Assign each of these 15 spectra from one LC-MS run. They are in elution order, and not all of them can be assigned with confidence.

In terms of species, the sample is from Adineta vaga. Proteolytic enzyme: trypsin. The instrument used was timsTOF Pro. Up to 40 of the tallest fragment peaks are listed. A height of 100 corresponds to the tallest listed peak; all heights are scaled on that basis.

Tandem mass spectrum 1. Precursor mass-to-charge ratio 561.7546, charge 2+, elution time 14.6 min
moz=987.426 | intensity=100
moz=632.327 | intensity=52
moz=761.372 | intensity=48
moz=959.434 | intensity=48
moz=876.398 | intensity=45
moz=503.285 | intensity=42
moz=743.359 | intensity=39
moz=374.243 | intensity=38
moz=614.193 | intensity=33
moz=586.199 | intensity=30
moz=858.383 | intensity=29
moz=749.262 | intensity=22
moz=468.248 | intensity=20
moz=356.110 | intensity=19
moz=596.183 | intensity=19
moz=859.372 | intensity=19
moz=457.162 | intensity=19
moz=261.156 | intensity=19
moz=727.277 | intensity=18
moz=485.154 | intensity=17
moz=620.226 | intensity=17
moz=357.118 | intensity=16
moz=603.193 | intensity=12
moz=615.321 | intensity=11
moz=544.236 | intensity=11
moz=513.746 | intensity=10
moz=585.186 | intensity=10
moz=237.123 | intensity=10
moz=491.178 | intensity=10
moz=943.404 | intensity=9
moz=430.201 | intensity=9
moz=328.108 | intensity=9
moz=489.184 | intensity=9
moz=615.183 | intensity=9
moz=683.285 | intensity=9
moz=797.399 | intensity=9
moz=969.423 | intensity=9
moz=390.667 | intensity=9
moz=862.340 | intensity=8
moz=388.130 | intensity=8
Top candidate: YT[Dehydrated]DEEELNK
Confidence: 0.90
Fragment ions: 261.156 [y2], 374.243 [y3], 503.285 [y4], 632.327 [y5], 761.372 [y6], 876.398 [y7], 959.434 [y8], 491.178 [b4], 620.226 [b5], 749.262 [b6], 862.340 [b7], 743.359 [y6-H2O], 858.383 [y7-H2O], 859.372 [y7-NH3]

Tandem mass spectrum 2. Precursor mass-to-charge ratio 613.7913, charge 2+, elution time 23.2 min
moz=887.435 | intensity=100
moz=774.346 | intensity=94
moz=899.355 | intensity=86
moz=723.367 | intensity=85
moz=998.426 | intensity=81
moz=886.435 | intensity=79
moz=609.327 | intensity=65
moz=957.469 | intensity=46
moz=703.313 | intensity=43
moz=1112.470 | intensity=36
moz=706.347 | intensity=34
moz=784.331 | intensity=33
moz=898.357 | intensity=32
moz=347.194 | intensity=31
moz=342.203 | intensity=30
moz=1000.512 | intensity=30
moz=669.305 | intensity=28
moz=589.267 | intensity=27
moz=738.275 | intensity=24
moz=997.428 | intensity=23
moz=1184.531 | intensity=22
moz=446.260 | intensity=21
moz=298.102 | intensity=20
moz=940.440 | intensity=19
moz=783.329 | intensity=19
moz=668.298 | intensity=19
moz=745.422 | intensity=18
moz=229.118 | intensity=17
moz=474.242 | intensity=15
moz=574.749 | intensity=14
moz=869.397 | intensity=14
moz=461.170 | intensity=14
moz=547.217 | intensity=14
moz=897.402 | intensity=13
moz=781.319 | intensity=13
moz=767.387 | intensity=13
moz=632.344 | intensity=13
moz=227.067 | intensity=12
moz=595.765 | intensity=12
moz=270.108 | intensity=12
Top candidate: AS[Dehydrated]EAYNYVAEK
Confidence: 0.65
Could also be: ASE[Dehydrated]AYNYVAEK (prob. 0.25)
The doubt is over which residue is modified.
Fragment ions (best match): 347.194 [y3], 446.260 [y4], 609.327 [y5], 723.367 [y6], 886.435 [y7], 957.469 [y8], 270.108 [b3], 781.319 [b7], 706.347 [y6-NH3], 869.397 [y7-NH3], 940.440 [y8-NH3]

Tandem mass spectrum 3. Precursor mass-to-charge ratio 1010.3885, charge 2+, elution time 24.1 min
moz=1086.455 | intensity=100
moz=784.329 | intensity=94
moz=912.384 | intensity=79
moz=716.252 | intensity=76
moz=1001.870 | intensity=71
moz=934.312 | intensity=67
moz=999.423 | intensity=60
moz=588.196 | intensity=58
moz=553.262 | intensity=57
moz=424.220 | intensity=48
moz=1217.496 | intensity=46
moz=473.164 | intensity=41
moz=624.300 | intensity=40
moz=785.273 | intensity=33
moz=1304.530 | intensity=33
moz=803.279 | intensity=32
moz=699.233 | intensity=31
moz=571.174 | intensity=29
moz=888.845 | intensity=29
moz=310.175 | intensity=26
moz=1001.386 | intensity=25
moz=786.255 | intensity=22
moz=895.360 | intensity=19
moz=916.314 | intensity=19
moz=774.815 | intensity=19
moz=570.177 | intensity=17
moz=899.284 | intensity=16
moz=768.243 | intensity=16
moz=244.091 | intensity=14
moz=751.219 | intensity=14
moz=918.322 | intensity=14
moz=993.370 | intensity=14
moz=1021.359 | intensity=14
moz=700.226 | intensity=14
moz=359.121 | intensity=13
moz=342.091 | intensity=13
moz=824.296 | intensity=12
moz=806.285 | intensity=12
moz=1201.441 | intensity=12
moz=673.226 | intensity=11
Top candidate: DQDNDQSM[Oxidation]SGQC[Propionamide]AENYK
Confidence: 0.40
Fragment ions: 310.175 [y2], 424.220 [y3], 553.262 [y4], 624.300 [y5], 1217.496 [y10], 1304.530 [y11], 888.845 [y15++], 244.091 [b2], 359.121 [b3], 473.164 [b4], 588.196 [b5], 716.252 [b6], 803.279 [b7], 342.091 [b3-NH3], 570.177 [b5-H2O], 785.273 [b7-H2O], 786.255 [b7-NH3], 1001.386 [parent-H2O++], 1001.870 [parent-NH3++]

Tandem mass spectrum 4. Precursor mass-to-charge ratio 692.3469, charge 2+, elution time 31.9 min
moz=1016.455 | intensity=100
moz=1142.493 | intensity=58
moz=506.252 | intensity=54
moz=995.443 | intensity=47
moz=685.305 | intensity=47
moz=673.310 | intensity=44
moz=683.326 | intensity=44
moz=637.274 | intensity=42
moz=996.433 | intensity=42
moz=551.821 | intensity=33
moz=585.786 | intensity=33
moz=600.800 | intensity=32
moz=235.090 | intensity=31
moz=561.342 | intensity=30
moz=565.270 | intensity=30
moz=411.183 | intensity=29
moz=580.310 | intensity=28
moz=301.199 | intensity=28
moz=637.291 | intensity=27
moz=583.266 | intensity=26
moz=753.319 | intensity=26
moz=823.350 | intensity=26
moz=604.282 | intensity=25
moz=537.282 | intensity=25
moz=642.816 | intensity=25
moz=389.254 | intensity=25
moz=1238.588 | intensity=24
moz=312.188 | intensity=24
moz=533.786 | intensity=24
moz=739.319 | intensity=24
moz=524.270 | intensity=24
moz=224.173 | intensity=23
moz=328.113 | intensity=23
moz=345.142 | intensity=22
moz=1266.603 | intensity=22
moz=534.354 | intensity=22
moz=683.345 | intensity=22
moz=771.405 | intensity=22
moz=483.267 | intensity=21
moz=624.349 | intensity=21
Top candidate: unidentified

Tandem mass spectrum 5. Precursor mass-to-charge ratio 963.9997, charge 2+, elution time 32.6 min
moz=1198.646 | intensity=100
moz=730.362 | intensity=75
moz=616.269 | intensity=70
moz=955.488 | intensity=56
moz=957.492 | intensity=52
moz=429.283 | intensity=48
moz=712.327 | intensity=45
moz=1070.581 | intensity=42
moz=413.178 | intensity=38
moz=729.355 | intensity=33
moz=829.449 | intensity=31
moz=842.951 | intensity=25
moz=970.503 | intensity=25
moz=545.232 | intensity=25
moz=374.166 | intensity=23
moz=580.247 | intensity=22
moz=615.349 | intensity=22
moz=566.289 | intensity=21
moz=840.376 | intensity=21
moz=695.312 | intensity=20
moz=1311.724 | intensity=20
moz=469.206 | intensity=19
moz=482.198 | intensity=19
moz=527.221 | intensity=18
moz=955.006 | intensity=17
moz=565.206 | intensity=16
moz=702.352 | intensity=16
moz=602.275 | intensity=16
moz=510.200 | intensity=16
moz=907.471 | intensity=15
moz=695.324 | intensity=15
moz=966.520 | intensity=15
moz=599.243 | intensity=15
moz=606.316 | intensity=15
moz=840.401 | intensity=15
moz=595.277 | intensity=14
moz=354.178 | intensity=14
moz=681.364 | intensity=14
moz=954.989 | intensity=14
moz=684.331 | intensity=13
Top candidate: none found

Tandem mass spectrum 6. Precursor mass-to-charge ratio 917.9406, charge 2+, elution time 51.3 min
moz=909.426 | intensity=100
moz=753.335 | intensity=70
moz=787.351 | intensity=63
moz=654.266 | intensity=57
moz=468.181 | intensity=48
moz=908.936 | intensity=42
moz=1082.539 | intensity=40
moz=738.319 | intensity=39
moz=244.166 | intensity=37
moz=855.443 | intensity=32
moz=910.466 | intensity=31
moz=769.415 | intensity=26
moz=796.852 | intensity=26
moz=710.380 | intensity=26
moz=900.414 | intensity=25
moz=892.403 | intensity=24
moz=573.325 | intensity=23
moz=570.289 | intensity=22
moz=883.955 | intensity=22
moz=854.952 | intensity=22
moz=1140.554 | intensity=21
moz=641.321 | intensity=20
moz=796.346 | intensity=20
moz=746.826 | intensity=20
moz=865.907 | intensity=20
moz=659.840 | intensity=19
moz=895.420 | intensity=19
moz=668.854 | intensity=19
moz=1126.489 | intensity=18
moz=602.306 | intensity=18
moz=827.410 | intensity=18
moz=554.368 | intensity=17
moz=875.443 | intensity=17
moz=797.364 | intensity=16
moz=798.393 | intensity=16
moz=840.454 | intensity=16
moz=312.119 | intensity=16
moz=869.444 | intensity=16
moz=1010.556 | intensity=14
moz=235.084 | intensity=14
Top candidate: NHTDWVWWHETVPK
Confidence: 0.75
Fragment ions: 244.166 [y2], 573.325 [y5], 710.380 [y6], 1082.539 [y8], 468.181 [b4], 654.266 [b5], 753.335 [b6], 746.826 [b11++], 796.346 [b12++], 235.084 [b2-NH3], 738.319 [b11-NH3++], 787.351 [b12-H2O++], 908.936 [parent-H2O++], 909.426 [parent-NH3++], 796.852 [b12++ isotope]

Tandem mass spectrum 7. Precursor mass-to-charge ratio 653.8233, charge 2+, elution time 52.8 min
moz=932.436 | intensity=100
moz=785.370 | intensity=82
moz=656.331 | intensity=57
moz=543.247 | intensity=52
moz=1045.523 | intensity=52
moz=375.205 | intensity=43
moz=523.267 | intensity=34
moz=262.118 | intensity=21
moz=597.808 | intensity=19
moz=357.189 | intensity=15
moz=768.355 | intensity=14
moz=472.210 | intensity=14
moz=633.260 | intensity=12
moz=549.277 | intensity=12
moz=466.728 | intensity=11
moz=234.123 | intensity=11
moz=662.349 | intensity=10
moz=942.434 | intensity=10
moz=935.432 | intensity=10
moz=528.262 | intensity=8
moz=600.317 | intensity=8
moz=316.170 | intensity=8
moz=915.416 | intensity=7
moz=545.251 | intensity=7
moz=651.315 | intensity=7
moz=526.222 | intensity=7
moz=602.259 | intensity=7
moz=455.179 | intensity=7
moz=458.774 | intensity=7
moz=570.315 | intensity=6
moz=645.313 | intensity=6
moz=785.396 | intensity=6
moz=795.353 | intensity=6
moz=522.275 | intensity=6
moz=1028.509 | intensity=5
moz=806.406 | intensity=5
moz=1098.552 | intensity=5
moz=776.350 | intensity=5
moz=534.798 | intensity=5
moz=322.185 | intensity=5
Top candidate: unassigned

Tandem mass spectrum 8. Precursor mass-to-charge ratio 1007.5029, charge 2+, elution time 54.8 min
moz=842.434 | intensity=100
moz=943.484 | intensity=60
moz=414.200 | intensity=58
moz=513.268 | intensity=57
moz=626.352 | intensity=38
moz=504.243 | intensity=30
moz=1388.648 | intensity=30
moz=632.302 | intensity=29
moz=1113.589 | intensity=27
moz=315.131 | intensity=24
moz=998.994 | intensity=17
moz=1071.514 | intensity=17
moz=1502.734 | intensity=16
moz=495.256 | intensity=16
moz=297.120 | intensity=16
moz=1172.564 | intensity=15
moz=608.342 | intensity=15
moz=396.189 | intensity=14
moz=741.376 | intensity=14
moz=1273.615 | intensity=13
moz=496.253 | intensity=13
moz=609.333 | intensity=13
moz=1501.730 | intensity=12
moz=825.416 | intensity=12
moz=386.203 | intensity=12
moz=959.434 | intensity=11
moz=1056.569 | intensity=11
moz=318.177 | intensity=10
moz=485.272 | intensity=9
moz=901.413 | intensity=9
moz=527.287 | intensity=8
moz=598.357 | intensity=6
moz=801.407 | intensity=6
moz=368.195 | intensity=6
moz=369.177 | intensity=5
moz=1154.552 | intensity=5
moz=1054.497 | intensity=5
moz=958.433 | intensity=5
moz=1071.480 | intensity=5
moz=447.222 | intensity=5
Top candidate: unidentified

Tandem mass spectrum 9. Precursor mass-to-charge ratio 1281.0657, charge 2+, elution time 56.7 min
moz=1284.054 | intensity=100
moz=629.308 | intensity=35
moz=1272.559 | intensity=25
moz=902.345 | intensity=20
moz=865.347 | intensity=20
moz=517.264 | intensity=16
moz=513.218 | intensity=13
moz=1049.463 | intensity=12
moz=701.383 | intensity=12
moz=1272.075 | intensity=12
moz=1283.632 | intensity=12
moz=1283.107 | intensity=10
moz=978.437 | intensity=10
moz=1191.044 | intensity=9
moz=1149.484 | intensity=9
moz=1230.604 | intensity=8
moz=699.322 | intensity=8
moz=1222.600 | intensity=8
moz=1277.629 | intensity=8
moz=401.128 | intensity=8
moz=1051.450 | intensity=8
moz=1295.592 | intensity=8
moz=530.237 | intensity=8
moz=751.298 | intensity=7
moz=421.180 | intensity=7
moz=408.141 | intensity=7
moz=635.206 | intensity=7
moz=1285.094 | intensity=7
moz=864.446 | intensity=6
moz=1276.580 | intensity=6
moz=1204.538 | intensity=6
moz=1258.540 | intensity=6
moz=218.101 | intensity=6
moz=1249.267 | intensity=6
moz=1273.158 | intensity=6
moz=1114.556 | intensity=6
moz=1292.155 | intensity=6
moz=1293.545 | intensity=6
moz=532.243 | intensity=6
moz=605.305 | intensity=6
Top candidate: QC[Propionamide]QVVSC[Carbamidomethyl]TGDNPSSYYALASDPK
Confidence: 0.35
Fragment ions: 517.264 [y5], 701.383 [y7], 864.446 [y8], 1114.556 [y10], 530.237 [b4], 629.308 [b5], 1149.484 [b10], 513.218 [b4-NH3], 699.322 [b6-NH3], 1272.075 [parent-H2O++], 1272.559 [parent-NH3++]

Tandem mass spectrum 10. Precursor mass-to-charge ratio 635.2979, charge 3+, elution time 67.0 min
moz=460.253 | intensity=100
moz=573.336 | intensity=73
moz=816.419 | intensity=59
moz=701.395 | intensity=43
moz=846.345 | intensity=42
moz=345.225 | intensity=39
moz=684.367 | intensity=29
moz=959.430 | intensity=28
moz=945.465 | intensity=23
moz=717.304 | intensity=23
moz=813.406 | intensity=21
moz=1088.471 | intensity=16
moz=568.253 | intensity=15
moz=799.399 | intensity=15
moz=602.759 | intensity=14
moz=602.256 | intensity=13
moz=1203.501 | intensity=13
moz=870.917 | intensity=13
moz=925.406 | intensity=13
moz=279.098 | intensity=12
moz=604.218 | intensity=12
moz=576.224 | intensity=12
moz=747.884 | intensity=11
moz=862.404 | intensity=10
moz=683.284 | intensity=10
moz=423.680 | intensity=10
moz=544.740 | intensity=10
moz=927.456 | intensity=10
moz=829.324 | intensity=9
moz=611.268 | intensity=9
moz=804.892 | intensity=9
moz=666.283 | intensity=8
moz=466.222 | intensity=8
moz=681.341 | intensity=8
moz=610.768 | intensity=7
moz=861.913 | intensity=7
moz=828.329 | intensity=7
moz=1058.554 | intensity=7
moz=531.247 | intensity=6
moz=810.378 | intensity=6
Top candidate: YDMGHLELEDQIDGVR[Methyl]
Confidence: 0.60
Could also be: YDMGHLELEDQID[Methyl]GVR (prob. 0.25)
The doubt is over which residue is modified.
Fragment ions (best match): 345.225 [y3], 460.253 [y4], 573.336 [y5], 701.395 [y6], 816.419 [y7], 945.465 [y8], 1058.554 [y9], 747.884 [y13++], 813.406 [y14++], 870.917 [y15++], 279.098 [b2], 604.218 [b5], 717.304 [b6], 846.345 [b7], 423.680 [b7++], 959.430 [b8], 1088.471 [b9], 544.740 [b9++], 1203.501 [b10], 602.256 [b10++], 666.283 [b11++], 684.367 [y6-NH3], 799.399 [y7-NH3], 927.456 [y8-H2O], 804.892 [y14-NH3++], 861.913 [y15-H2O++], 862.404 [y15-NH3++], 828.329 [b7-H2O], 576.224 [a5], 602.759 [b10++ isotope]

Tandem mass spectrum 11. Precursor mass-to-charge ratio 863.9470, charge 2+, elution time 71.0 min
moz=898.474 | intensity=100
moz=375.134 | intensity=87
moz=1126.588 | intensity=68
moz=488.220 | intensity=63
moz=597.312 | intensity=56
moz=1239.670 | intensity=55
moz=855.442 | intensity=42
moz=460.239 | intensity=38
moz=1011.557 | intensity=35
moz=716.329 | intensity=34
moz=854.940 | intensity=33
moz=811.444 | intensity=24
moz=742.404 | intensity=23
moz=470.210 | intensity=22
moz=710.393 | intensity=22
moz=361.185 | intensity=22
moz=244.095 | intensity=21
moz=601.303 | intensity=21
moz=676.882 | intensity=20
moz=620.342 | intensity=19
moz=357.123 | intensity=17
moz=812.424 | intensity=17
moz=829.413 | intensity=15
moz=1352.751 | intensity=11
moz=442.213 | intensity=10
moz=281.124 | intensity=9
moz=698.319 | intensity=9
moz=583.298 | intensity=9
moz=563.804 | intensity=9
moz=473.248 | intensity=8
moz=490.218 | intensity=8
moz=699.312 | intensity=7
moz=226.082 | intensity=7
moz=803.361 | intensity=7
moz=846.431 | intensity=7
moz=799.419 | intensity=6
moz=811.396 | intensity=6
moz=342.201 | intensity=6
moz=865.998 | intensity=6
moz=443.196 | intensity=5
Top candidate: no reliable match

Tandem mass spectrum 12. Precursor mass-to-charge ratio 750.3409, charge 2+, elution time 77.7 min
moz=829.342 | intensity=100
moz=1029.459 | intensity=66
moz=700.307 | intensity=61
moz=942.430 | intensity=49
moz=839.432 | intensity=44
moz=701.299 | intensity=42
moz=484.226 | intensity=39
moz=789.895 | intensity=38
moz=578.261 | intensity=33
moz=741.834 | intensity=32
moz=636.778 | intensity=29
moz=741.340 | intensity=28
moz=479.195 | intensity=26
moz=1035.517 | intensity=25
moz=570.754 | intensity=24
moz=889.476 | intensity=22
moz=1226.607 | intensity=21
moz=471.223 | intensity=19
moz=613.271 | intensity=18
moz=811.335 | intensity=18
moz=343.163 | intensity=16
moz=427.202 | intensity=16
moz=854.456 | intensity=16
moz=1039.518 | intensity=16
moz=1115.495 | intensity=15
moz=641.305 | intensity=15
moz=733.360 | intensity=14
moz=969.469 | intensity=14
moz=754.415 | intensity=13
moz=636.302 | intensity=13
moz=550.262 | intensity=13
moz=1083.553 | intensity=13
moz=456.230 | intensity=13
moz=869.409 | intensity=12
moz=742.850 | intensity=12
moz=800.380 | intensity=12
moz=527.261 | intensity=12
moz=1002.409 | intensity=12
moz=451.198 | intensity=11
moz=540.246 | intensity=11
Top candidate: GGIDQSIESEGHDR
Confidence: 0.99
Fragment ions: 427.202 [y3], 484.226 [y4], 613.271 [y5], 700.307 [y6], 829.342 [y7], 942.430 [y8], 1029.459 [y9], 636.778 [y11++], 343.163 [b4], 471.223 [b5], 800.380 [b8], 811.335 [y7-H2O], 570.754 [y10-NH3++], 540.246 [b6-H2O], 869.409 [b9-H2O], 741.340 [parent-H2O++], 741.834 [parent-NH3++]

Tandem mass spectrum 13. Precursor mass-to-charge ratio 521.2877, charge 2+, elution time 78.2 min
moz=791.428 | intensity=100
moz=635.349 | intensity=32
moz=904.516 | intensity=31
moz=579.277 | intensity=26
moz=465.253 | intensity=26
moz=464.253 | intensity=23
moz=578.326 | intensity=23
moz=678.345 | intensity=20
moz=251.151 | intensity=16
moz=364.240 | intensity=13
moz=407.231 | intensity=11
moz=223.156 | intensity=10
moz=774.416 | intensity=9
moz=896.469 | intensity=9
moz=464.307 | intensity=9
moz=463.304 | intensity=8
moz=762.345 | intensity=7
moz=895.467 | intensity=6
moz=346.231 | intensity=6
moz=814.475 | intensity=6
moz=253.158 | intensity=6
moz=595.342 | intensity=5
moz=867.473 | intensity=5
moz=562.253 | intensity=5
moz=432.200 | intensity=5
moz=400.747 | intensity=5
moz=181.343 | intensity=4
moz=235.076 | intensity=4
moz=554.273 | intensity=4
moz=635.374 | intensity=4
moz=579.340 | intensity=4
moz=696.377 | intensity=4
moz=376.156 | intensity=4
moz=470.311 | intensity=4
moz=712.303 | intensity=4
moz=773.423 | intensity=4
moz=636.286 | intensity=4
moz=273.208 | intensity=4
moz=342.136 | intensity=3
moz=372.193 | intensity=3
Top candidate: HILVDGPYK
Confidence: 0.99
Fragment ions: 407.231 [y3], 464.253 [y4], 579.277 [y5], 678.345 [y6], 791.428 [y7], 904.516 [y8], 251.151 [b2], 364.240 [b3], 463.304 [b4], 578.326 [b5], 635.349 [b6], 895.467 [b8], 562.253 [y5-NH3], 773.423 [y7-H2O], 223.156 [a2], 867.473 [a8]

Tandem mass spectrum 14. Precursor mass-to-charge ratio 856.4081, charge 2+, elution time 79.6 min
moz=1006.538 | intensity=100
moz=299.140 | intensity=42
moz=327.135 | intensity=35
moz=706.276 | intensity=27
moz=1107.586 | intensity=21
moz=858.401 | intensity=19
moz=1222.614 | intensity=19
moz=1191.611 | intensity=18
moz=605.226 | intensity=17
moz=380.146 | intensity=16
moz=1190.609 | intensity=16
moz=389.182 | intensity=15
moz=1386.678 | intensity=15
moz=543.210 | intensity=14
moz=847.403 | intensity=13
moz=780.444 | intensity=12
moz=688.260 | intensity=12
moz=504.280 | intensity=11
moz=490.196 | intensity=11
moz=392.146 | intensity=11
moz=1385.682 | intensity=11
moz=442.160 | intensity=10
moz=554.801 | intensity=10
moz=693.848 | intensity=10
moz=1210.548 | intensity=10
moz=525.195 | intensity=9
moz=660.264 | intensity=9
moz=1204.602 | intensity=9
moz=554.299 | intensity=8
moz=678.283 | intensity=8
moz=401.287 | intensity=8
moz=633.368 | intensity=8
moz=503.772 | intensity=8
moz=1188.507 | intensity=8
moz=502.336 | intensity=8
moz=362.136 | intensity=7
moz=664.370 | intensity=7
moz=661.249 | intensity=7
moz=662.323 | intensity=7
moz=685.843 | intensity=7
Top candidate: YYYDTPEFMTVIR[Methyl]
Confidence: 0.85
Fragment ions: 401.287 [y3], 502.336 [y4], 633.368 [y5], 780.444 [y6], 1006.538 [y8], 503.772 [y8++], 1107.586 [y9], 554.299 [y9++], 1222.614 [y10], 1385.682 [y11], 327.135 [b2], 490.196 [b3], 605.226 [b4], 706.276 [b5], 1204.602 [y10-H2O], 688.260 [b5-H2O], 299.140 [a2], 847.403 [parent-H2O++], 362.136 [int(YDT-H2O)], 380.146 [int(YDT)], 442.160 [int(YYD)], 543.210 [int(YYDT)], 554.801 [y9++ isotope], 1386.678 [y11 isotope]

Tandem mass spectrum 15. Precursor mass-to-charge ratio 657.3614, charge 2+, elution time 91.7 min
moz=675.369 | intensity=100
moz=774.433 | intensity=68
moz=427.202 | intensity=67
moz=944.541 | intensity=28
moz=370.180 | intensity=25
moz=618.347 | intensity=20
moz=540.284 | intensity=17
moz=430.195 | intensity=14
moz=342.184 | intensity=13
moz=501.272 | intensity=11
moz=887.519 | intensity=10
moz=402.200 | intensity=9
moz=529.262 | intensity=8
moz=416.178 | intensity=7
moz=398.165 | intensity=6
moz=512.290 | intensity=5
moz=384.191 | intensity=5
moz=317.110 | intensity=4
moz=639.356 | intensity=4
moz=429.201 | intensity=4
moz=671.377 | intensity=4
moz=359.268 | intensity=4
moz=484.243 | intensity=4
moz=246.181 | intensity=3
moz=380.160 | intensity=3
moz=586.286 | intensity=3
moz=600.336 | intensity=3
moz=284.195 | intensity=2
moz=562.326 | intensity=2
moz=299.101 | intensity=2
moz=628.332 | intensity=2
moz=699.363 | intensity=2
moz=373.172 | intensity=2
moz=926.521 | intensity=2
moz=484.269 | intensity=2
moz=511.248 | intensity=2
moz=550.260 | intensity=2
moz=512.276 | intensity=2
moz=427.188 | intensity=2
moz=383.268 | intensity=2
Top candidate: C[Pyro-carbamidomethyl]LIGLVGGSDIVK
Confidence: 0.70
Fragment ions: 246.181 [y2], 359.268 [y3], 618.347 [y6], 675.369 [y7], 774.433 [y8], 887.519 [y9], 944.541 [y10], 370.180 [b3], 427.202 [b4], 540.284 [b5], 639.356 [b6], 600.336 [y6-H2O], 926.521 [y10-H2O], 342.184 [a3], 512.290 [a5], 284.195 [int(LIG)], 317.110 [int(GGSD)], 373.172 [int(GSDI)], 383.268 [int(IGLV)]